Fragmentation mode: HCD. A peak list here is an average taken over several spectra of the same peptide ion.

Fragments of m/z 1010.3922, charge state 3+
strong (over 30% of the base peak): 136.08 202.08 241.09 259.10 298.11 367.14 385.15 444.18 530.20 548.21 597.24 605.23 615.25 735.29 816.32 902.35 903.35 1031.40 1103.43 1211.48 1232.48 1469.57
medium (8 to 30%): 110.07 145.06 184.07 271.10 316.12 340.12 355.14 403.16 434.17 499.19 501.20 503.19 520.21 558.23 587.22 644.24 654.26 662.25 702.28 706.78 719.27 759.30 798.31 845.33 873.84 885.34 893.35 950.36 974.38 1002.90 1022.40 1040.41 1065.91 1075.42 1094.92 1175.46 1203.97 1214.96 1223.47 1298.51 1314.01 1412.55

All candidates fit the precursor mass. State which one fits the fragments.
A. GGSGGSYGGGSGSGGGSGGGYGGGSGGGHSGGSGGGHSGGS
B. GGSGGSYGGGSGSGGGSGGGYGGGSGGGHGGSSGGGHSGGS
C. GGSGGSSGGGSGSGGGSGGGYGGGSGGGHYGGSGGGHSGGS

Choice A (GGSGGSYGGGSGSGGGSGGGYGGGSGGGHSGGSGGGHSGGS).

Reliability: 99%
Ion assignments: 110.07 [immonium H], 136.08 [immonium Y], 145.06 [y2-H2O], 184.07 [b3-H2O], 202.08 [b3], 241.09 [b4-H2O], 259.10 [b4], 298.11 [b5-H2O], 316.12 [b5], 385.15 [b6-H2O], 403.16 [b6], 444.18 [y5], 501.20 [y6], 548.21 [b7-H2O], 558.23 [y7], 597.24 [y8-H2O], 605.23 [b8-H2O], 615.25 [y8], 662.25 [b9-H2O], 702.28 [y9], 706.78 [y19++], 719.27 [b10-H2O], 735.29 [y20++], 759.30 [y10], 798.31 [y11-H2O], 816.32 [y11], 845.33 [y22++], 873.84 [y23++], 885.34 [y12-H2O], 893.35 [y24-H2O++], 902.35 [y24++], 903.35 [y12], 950.36 [b13-H2O], 974.38 [y26++], 1002.90 [y27++], 1022.40 [y13-H2O], 1031.40 [y28++], 1040.41 [y13], 1065.91 [y29-H2O++], 1103.43 [y30++], 1175.46 [y32++], 1203.97 [y33++], 1211.48 [y16], 1223.47 [y34-H2O++], 1232.48 [y34++], 1298.51 [y17], 1314.01 [y35++], 1412.55 [y19], 1469.57 [y20]